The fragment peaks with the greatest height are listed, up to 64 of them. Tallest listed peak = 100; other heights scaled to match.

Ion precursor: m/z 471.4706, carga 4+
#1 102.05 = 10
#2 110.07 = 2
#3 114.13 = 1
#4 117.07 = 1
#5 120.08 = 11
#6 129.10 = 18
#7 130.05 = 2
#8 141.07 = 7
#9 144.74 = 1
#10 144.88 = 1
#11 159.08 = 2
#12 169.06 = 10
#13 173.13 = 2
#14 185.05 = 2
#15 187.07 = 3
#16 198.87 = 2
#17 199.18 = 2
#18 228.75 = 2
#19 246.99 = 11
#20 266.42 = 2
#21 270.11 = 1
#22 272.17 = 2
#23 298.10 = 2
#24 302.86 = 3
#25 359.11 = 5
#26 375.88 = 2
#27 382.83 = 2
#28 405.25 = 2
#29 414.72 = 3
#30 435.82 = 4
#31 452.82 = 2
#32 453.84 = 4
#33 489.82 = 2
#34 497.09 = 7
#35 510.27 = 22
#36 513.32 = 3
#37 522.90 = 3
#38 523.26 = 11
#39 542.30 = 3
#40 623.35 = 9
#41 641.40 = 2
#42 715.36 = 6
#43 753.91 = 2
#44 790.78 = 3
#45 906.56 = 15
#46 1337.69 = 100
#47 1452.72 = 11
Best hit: EGEDDPDRSMKLSFRT, probability 90%
Modifications: none | Monoisotopic mass: 1881.8527 Da | Precursor error: +0.3 ppm | Backbone bonds with an ion: 7 of 15 | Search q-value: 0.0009 | Neutral mass: 1881.853 Da | Order not fixed by the main ion series: E1-G2, P6-D7, R8-K11, S13-T16
Fragment annotation: y11 1337.69, y4 510.27, y12 1452.72, y13^3+ 523.26, Imm-F 120.08, b2-18 169.06, a1 102.05, y5 623.35, internal-PDRSMK 715.36, b2 187.07, y9^3+ 375.88, a2 159.08, b3-18 298.10

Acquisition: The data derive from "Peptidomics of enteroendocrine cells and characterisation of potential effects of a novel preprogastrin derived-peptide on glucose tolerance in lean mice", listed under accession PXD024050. The biological source of the sample is Mus musculus. Peptidomics of mouse enteroendocrine cells (FACS-purified NeuroD1/YFP-positive cells), gastrointestinal tissue and primary intestinal culture supernatants to identify novel gut-derived peptides. Designs include regional comparison along the gut, basal versus forskolin/IBMX/glucose-stimulated secretion, and lean versus high fat diet-fed mice. Selected candidate peptides were then tested in vivo for effects on glucose tolerance. Peptides analyzed as is, no protease digest. Instrument of acquisition: Q Exactive.